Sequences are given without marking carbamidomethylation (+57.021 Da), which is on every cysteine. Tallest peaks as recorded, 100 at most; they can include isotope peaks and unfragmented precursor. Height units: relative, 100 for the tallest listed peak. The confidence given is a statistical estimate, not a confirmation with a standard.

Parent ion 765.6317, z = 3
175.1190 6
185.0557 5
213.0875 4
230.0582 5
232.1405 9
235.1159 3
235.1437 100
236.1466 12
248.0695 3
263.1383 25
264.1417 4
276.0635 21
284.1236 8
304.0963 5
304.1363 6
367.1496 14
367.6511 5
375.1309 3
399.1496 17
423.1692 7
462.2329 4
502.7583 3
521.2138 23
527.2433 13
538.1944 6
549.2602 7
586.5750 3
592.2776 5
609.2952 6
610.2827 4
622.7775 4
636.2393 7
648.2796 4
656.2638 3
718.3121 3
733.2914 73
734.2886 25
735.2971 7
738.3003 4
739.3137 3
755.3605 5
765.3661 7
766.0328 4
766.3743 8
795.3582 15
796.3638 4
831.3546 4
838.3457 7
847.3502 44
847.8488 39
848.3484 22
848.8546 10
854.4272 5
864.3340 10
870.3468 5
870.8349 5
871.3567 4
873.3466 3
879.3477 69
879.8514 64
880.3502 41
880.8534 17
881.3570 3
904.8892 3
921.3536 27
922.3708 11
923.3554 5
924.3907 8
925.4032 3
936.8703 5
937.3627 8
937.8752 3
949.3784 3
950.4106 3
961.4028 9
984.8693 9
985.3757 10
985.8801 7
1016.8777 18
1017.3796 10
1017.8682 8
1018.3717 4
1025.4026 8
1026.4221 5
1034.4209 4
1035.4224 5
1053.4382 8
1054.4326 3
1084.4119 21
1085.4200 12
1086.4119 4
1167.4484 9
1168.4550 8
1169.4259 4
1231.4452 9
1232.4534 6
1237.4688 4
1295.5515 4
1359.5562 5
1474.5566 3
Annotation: y1 +R = 175.1190; y2 +G = 232.1405; y4 +CE = 521.2138; y5 +D = 636.2393; y6 +P = 733.2914; y6++ = 367.1496; y7 +M = 864.3340; y8 +G = 921.3536; y9 +Y = 1084.4119; y10 +M[+15.9949] = 1231.4452; y11 +K = 1359.5562; y12 +D = 1474.5566; y15++ +PGE = 879.3477; y16++ +D = 936.8703; y17++ +C = 1016.8777; b2 +YV = 263.1383; b3 +C = 423.1692; b4 +D = 538.1944; y10-CH4SO = 1167.4484; y11-CH4SO = 1295.5515; y15-CH4SO++ = 847.3502; y15-H2O++ = 870.3468; y15-NH3++ = 870.8349; a2 = 235.1437; DP internal = 213.0875; CD-CO internal = 248.0695; CD internal = 276.0635; PGE internal = 284.1236; VCD internal = 375.1309; DPGE internal = 399.1496; PGEDK internal = 527.2433; a2 isotope = 236.1466; b2 isotope = 264.1417; y6++ isotope = 367.6511; y6 isotope = 734.2886; y6 2nd isotope = 735.2971; y15-CH4SO++ isotope = 847.8488; y15-CH4SO++ 2nd isotope = 848.3484; y15-CH4SO++ 3rd isotope = 848.8546; y15++ isotope = 879.8514; y15++ 2nd isotope = 880.3502; y15++ 3rd isotope = 880.8534; y17++ isotope = 1017.3796; y9 isotope = 1085.4200; y10-CH4SO isotope = 1168.4550; y10 isotope = 1232.4534
Possible sequences: {"YVCDPGEDKM[+15.9949]YGMPDCEGR": "secure, 99%"}
Modified residues: oxidation on M10
Monoisotopic mass: 2293.8748 Da
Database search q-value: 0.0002
Precursor neutral mass: 2293.873 Da

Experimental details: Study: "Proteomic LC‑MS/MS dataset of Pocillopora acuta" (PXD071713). The biological material was derived from Pocillopora acuta. The sample: material: whole larvae (pool of 10); time: stage 4 settler. Peptides were produced with trypsin as the protease. Spectra were acquired by HCD fragmentation; the instrument was Q Exactive HF.